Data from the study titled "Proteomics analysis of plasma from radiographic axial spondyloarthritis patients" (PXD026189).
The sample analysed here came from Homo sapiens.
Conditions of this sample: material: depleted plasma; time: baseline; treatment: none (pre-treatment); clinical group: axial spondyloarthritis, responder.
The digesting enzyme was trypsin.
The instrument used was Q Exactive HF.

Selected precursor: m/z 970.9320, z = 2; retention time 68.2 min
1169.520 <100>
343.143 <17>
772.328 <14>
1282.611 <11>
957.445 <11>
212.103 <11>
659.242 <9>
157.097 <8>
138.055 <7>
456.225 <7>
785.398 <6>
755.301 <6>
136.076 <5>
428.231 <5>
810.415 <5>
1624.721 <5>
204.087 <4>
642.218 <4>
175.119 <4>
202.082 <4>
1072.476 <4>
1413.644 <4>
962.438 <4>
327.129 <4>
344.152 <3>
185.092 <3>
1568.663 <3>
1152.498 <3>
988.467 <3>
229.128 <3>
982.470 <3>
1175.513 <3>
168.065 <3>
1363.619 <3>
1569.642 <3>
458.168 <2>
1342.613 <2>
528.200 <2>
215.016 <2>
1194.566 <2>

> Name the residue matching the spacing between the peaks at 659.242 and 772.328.
The match is leucine or isoleucine (L/I): gap 113.086, residue mass 113.084.

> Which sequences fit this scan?
NSDPNMIPDGDFNSYVR - almost certain

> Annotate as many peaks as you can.
136.08 imm Y, 175.12 y1, 202.08 b2, 212.10 int PN, 327.13 int DPN, 343.14 int PNM, 456.23 int PNMI, 458.17 int DPNM, 528.20 b5, 642.22 b6-17, 659.24 b6, 755.30 b7-17, 772.33 b7, 785.40 y6, 957.45 y8, 1072.48 y9, 1152.50 y10-17, 1169.52 y10, 1282.61 y11, 1413.64 y12, 1624.72 y14

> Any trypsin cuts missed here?
No, none.

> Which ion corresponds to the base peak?
The peak at m/z 1169.520 is the ion y10, which here means the last 10 residues (PDGDFNSYVR), charge 1+.

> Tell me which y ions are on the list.
y1, y6, y8, y9, y10, y11, y12 and y14.